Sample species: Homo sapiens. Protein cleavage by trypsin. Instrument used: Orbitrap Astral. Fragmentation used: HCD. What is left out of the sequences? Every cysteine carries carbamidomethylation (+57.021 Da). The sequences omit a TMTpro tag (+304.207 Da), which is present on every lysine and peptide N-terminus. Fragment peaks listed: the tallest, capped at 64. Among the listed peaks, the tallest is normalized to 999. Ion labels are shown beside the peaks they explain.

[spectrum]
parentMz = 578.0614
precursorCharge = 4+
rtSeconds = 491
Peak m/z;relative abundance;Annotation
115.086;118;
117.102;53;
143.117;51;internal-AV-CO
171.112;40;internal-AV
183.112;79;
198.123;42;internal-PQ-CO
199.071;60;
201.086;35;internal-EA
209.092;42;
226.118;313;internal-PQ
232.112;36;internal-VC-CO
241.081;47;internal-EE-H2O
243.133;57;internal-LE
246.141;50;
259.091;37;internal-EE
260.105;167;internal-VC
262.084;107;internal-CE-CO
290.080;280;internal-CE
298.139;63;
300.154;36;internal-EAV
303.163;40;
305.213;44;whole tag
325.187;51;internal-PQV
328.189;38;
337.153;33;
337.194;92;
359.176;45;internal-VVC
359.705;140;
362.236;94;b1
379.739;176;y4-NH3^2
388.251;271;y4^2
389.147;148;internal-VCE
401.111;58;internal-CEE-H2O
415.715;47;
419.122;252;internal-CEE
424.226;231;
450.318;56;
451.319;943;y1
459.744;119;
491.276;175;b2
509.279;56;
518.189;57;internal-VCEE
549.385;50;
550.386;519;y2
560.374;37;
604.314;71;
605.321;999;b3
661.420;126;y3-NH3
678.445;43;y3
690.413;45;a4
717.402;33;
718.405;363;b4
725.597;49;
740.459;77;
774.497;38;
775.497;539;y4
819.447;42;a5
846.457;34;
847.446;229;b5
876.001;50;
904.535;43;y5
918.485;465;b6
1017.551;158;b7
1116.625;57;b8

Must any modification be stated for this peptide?
The answer is no.

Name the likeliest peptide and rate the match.
GENLEAVVCEEPQVK - 99%

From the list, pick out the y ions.
y1, y2, y3, y4 and y5.

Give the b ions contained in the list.
b1, b2, b3, b4, b5, b6, b7 and b8.

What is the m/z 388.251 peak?
The ion observed at m/z 388.251 is y4^2. It represents the last 4 residues (PQVK), charge 2+.

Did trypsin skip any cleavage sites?
Count: 0.